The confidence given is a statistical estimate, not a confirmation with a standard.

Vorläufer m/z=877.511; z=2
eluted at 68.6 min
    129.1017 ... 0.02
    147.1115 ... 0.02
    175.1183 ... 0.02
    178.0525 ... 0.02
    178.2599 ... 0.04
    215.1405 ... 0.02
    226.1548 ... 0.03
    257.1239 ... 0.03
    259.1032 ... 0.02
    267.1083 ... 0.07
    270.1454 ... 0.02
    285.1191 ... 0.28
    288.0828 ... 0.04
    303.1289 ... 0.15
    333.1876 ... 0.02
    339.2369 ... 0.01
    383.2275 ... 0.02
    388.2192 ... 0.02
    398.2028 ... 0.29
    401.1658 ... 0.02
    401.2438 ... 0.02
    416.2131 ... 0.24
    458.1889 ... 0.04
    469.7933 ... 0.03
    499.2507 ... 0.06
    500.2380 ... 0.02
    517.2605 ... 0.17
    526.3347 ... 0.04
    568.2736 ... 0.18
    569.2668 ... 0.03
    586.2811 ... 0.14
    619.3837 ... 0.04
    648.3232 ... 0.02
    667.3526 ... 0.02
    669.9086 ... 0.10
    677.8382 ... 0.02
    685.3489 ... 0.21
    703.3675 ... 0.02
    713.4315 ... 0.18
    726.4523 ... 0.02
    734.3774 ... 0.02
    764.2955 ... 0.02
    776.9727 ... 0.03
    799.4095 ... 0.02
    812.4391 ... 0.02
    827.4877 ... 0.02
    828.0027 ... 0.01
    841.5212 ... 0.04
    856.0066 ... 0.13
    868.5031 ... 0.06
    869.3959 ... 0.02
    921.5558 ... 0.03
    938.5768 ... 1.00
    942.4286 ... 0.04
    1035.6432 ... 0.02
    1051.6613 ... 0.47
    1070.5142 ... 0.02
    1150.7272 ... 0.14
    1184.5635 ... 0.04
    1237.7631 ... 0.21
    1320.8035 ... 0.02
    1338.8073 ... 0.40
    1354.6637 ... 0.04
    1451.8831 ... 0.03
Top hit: [Carbamyl]-GTTITSVLPKPALVASR [0.85] / something unlisted [0.15]
Modified residues: carbamylation on the N-terminus; Chemical formula: C77H136N22O24; Explained intensity: 81%; Cleavages seen: 12 of 16; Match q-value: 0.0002; Protein's organism: Mus musculus; Precursor neutral mass: 1753.007 Da
Assignments:
- y1, 175.1183
- internal TI, 215.1405
- internal PK, 226.1548
- b3-18, 285.1191
- b3, 303.1289
- y3, 333.1876
- internal LPK, 339.2369
- a4, 388.2192
- b4-18, 398.2028
- b4, 416.2131
- y9(2+), 469.7933
- b5-18, 499.2507
- b5, 517.2605
- y10(2+), 526.3347
- b6-18, 586.2811
- y12(2+), 619.3837
- y13(2+), 669.9086
- b7-18, 685.3489
- b7, 703.3675
- y7, 713.4315
- y14(2+), 726.4523
- y15(2+), 776.9727
- y16(2+), 827.4877
- y8, 841.5212
- parent-18(2+), 868.5031
- y9-17, 921.5558
- y9, 938.5768
- y10, 1051.6613
- y11, 1150.7272
- y12, 1237.7631
- y13-18, 1320.8035
- y13, 1338.8073
- y14, 1451.8831

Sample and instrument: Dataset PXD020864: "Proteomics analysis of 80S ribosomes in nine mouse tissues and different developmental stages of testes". Sample species: Mus musculus. Proteins were subjected to digestion with trypsin. Acquisition: HCD on Orbitrap Fusion Lumos.